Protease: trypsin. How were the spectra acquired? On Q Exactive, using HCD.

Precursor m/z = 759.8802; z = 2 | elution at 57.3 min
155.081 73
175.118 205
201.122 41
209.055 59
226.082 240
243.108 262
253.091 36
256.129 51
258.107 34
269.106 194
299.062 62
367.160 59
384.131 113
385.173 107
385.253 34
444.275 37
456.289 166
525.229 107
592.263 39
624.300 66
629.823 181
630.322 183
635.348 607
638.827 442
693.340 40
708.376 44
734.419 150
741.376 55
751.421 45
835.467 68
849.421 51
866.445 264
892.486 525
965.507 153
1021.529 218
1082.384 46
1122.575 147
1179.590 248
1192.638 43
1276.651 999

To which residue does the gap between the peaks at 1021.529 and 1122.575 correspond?
A residue mass of 101.048, that of threonine (T), matches the observed gap of 101.046.

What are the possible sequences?
1. NQPGTEGTVPYVTR | 0.99

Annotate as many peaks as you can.
155.081 [internal PG]; 175.118 [y1]; 201.122 [internal TV]; 226.082 [b2-NH3]; 243.108 [b2]; 256.129 [internal PGT]; 385.173 [internal PGTE]; 629.823 [y12-H2O++]; 630.322 [y12-NH3++]; 635.348 [y5]; 638.827 [y12++]; 734.419 [y6]; 835.467 [y7]; 892.486 [y8]; 1021.529 [y9]; 1122.575 [y10]; 1179.590 [y11]; 1276.651 [y12]

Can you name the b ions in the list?
b2.

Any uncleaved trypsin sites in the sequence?
None present.

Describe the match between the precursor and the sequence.
The calculated m/z equals 759.8810; accordingly, the error equals -1.0 ppm.